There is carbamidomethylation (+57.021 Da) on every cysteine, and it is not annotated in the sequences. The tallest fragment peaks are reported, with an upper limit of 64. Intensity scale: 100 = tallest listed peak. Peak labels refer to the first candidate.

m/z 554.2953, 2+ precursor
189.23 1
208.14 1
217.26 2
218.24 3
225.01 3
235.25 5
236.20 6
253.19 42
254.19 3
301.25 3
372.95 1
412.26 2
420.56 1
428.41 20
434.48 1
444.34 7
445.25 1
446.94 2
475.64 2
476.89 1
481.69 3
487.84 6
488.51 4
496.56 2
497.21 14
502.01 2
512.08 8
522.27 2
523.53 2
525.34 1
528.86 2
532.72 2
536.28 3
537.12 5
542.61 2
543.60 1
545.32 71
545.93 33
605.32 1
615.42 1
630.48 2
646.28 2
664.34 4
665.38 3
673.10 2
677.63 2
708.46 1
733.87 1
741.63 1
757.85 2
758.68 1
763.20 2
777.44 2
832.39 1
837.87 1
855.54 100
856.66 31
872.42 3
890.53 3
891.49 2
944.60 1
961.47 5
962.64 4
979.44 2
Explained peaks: 218.24 is y2, 444.34 is y4, 630.48 is y6, 855.54 is y8, 428.41 is y8^2, 497.21 is y9^2, 253.19 is b2, 664.34 is b6, 777.44 is b7, 890.53 is b8, 961.47 is b9, 235.25 is b2-H2O, 646.28 is b6-H2O, 872.42 is b8-H2O, 545.32 is p-H2O^2, 445.25 is y4 13C, 665.38 is b6 13C, 856.66 is y8 13C, 891.49 is b8 13C
Plausible peptides: {"DHPQADIIAK": 0.99}
Chemical formula: C48H78N14O16 | Monoisotopic mass: 1106.5720 Da | Precursor error: +3.6 ppm | Cleavages seen: 7 of 9 | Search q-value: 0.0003 | Protein: O-succinylhomoserine sulfhydrylase (metZ, A0A8I2KH27) | Protein positions: 291-300 | Stretches of unproven order: P3-Q4, A5-D6

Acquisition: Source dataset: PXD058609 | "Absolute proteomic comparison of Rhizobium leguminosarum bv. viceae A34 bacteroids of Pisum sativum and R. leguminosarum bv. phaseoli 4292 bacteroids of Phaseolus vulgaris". Sample conditions: material: root nodule bacteroids. The proteins were cleaved with trypsin. The measurements used LTQ Orbitrap as the mass spectrometer and CID for fragmentation. Expect fragment mass errors of up to 0.5 m/z.